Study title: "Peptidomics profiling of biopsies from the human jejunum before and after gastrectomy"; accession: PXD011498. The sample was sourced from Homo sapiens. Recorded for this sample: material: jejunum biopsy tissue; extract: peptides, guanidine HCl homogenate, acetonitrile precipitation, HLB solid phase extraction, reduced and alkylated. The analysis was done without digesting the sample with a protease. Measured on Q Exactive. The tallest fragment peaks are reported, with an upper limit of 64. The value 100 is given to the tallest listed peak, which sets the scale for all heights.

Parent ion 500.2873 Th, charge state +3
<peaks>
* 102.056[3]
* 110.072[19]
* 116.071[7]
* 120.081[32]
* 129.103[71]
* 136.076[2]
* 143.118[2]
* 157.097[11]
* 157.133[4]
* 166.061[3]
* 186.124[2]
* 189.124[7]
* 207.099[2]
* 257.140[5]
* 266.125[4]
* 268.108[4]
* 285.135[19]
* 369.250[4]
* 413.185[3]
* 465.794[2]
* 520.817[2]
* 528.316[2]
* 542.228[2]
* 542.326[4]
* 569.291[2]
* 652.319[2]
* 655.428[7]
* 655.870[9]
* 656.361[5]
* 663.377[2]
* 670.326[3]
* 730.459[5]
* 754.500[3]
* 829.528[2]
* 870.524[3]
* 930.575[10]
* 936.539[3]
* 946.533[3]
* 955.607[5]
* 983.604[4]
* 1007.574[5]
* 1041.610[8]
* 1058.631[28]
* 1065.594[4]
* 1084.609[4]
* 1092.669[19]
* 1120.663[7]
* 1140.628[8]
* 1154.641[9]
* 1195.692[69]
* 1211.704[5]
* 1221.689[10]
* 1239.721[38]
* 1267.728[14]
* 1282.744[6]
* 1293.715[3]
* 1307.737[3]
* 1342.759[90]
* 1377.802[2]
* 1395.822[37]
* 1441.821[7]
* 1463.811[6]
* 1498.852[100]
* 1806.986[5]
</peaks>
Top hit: GVFHQTVSRKVALG, 0.99
Molecular formula: C67H111N21O18; Error: -1.0 ppm; Explained intensity: 68%; Backbone bonds with an ion: 9 of 13; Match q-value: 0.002; Protein: Collagen alpha-1(VI) chain (COL6A1, P12109); Protein positions: 1015-1028; Taxon: Homo sapiens
Peak identities: {"110.072": "immonium H", "120.081": "immonium F", "129.103": "a2", "157.097": "b2", "189.124": "y2", "257.140": "int(FH-CO)", "266.125": "int(HQ)", "285.135": "int(FH)", "465.794": "y9^2+", "520.817": "y10-H2O^2+", "652.319": "b6-H2O", "655.870": "b12^2+", "663.377": "y12-NH3^2+", "670.326": "b6", "730.459": "y7", "829.528": "y8", "930.575": "y9", "1041.610": "y10-NH3", "1058.631": "y10", "1140.628": "b10", "1195.692": "y11", "1221.689": "b11-H2O", "1293.715": "b12-NH3", "1342.759": "y12", "1441.821": "y13", "1498.852": "precursor"}